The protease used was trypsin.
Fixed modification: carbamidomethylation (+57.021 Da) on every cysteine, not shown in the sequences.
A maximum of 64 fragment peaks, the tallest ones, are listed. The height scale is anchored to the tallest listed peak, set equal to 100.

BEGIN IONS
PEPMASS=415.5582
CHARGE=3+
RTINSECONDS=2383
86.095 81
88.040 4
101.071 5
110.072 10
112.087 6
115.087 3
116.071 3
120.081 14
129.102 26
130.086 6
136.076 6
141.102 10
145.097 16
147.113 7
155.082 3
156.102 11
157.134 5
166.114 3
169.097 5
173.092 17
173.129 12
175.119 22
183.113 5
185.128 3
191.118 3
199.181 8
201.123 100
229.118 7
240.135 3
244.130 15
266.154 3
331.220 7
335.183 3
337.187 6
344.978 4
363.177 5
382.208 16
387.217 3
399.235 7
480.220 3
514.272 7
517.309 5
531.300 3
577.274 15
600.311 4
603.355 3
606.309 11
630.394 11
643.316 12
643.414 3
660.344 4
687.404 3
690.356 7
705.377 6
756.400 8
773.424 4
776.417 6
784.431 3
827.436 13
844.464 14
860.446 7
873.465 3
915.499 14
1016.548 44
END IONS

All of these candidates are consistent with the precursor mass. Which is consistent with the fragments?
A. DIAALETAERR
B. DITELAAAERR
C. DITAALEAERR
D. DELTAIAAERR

(C)

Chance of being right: 99%
Peak labels: y1 = 175.119, y2 = 331.220, y2^2+ = 166.114, y4 = 531.300, y4^2+ = 266.154, y5 = 660.344, y6 = 773.424, y6^2+ = 387.217, y7 = 844.464, y8 = 915.499, y9 = 1016.548, b2 = 229.118, y4-NH3 = 514.272, y5-NH3 = 643.316, y6-NH3 = 756.400, y7-NH3 = 827.436, a1 = 88.040, a2 = 201.123, TA-CO internal = 145.097, TA-H2O internal = 155.082, AL-CO internal = 157.134, TA internal = 173.092, AL internal = 185.128, TAA internal = 244.130, immonium L/I = 86.095, immonium R-NH3 = 112.087
Likely co-fragmented peptide: KGVNLPGAHVDLPAVSEKDK (5+), giving y1 = 147.113, b4 = 399.235, y5 = 606.309, y6 = 705.377, y7 = 776.417, y8 = 873.465